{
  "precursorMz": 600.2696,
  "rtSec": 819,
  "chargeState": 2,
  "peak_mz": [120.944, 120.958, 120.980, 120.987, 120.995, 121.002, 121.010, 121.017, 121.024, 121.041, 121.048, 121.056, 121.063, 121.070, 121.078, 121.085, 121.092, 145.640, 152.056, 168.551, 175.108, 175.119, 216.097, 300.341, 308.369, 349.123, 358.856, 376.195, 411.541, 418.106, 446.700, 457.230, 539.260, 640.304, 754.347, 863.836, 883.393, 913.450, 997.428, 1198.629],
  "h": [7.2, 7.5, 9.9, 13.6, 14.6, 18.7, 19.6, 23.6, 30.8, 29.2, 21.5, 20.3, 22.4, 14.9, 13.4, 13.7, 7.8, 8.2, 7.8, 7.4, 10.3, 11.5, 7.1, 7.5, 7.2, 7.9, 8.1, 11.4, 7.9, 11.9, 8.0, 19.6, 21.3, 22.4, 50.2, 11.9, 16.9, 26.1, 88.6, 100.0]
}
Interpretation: TTNENTYSNR
ID confidence: 0.99
Mods: none
Formula: C47H74N16O21
Calculated monoisotopic mass: 1198.5214 Da
Share of listed intensity explained: 30%
Species: Homo sapiens
Precursor neutral mass: 1198.525 Da
Order not fixed by the main ion series: S8-N9
Explained peaks: a2 at 175.108, y1 at 175.119, y3 at 376.195, y4 at 539.260, y5 at 640.304, y6 at 754.347, y7 at 883.393, y8 at 997.428

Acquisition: The sample was sourced from Homo sapiens. Sample details: material: primary tumor tissue (colon); clinical group: colorectal adenocarcinoma; extract: HLA class I peptides (W6/32 immunoprecipitation). There was no protease digestion in this experiment. Mass spectrometer used: Orbitrap Ascend.